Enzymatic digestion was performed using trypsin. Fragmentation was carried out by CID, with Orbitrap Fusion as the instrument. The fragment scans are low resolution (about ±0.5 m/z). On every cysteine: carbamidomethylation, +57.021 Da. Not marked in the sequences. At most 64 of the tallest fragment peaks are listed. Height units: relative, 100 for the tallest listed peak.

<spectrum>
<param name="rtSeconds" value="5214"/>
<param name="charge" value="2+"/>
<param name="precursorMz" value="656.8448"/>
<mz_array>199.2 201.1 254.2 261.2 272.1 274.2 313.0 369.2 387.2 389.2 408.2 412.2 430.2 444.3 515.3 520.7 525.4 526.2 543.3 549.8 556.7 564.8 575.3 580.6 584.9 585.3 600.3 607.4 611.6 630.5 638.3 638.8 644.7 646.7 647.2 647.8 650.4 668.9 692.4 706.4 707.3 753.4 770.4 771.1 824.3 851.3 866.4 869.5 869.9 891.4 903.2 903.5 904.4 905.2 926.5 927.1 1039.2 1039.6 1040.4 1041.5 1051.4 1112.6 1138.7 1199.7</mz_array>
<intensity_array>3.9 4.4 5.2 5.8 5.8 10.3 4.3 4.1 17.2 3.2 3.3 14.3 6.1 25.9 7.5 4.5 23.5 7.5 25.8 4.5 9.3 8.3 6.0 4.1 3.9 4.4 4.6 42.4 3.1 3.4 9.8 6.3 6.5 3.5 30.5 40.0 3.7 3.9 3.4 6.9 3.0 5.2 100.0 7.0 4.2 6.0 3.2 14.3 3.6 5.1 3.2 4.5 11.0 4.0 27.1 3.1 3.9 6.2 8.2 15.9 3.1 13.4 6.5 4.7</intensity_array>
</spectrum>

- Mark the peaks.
  274.2 = y2, 607.4 = y5, 770.4 = y6, 1041.5 = y9, 1112.6 = y10, 556.7 = y10²⁺, 1199.7 = y11, 600.3 = y11²⁺, 201.1 = b2, 543.3 = b6, 706.4 = b7, 1039.6 = b10, 1138.7 = b11, 753.4 = y6-NH3, 254.2 = b3-H2O, 369.2 = b4-H2O, 525.4 = b6-H2O, 515.3 = a6, 387.2 = b4 or y3, 444.3 = y4 or b5, 869.5 = b8 or y7, 926.5 = y8 or b9, 647.8 = precursor-H2O²⁺, 526.2 = b6-H2O+i, 707.3 = b7+i

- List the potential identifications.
  LSADGVYYGLVR, probability 99%

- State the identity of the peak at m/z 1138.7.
  The peak at m/z 1138.7 is the ion b11, which here means the first 11 residues (LSADGVYYGLV), charge 1+.